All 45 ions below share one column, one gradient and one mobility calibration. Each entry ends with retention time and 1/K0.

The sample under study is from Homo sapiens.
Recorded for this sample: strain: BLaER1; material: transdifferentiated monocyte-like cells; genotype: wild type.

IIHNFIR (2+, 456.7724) RT 20.1 min; 1/K0 = 0.821
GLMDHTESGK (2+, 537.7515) RT 8.2 min; 1/K0 = 0.844
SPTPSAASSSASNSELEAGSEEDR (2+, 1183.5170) RT 26.2 min; 1/K0 = 1.204
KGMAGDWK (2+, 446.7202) RT 8.1 min; 1/K0 = 0.779
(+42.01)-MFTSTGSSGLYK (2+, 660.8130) RT 67.6 min; 1/K0 = 1.018
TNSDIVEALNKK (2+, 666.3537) RT 27.3 min; 1/K0 = 0.988
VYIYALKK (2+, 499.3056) RT 35.2 min; 1/K0 = 0.843
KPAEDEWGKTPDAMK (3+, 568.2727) RT 19.2 min; 1/K0 = 0.872
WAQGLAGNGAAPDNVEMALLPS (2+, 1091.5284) RT 86.2 min; 1/K0 = 1.228
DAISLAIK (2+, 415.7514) RT 57.3 min; 1/K0 = 0.763
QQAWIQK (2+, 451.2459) RT 14.4 min; 1/K0 = 0.806
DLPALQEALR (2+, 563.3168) RT 65.9 min; 1/K0 = 0.886
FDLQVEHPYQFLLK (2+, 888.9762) RT 77.2 min; 1/K0 = 1.172
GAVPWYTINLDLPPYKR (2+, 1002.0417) RT 80.6 min; 1/K0 = 1.215
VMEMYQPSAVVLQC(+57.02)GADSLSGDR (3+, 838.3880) RT 76.4 min; 1/K0 = 0.954
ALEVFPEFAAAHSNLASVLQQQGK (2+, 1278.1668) RT 83.8 min; 1/K0 = 1.433
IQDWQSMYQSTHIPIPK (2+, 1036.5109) RT 70.9 min; 1/K0 = 1.271
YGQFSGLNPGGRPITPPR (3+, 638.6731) RT 47.7 min; 1/K0 = 0.886
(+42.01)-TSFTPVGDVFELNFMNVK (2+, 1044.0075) RT 93.8 min; 1/K0 = 1.201
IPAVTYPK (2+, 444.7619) RT 30.1 min; 1/K0 = 0.791
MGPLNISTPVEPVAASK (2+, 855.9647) RT 66.3 min; 1/K0 = 1.082
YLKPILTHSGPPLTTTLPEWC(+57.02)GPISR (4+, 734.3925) RT 74.3 min; 1/K0 = 0.884
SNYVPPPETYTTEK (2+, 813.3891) RT 32.3 min; 1/K0 = 1.026
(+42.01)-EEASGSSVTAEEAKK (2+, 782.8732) RT 9.4 min; 1/K0 = 1.005
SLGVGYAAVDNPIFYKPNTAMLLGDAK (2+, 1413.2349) RT 83.5 min; 1/K0 = 1.464
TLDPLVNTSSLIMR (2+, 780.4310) RT 77.5 min; 1/K0 = 1.044
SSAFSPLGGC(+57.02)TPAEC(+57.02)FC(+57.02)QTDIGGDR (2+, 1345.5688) RT 72.5 min; 1/K0 = 1.334
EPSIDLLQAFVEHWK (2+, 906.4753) RT 90.4 min; 1/K0 = 1.177
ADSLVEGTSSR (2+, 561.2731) RT 12.0 min; 1/K0 = 0.876
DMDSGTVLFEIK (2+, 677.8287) RT 74.9 min; 1/K0 = 0.970
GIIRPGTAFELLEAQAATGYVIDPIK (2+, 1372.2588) RT 88.2 min; 1/K0 = 1.396
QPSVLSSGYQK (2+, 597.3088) RT 20.4 min; 1/K0 = 0.906
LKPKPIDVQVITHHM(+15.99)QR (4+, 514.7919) RT 33.0 min; 1/K0 = 0.798
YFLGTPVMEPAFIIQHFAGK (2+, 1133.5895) RT 89.7 min; 1/K0 = 1.293
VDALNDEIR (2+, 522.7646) RT 27.8 min; 1/K0 = 0.860
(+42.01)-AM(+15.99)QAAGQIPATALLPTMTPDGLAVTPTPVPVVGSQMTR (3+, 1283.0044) RT 90.4 min; 1/K0 = 1.133
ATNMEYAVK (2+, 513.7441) RT 15.5 min; 1/K0 = 0.816
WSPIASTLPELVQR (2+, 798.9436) RT 79.6 min; 1/K0 = 1.050
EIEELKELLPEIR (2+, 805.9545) RT 78.0 min; 1/K0 = 1.079
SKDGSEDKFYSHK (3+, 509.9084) RT 4.4 min; 1/K0 = 0.801
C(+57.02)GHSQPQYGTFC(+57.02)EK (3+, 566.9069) RT 14.4 min; 1/K0 = 0.815
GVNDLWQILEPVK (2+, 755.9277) RT 87.7 min; 1/K0 = 1.036
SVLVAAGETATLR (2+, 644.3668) RT 44.7 min; 1/K0 = 0.934
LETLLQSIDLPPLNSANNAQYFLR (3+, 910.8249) RT 91.3 min; 1/K0 = 1.020
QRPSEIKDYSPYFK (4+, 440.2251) RT 34.1 min; 1/K0 = 0.760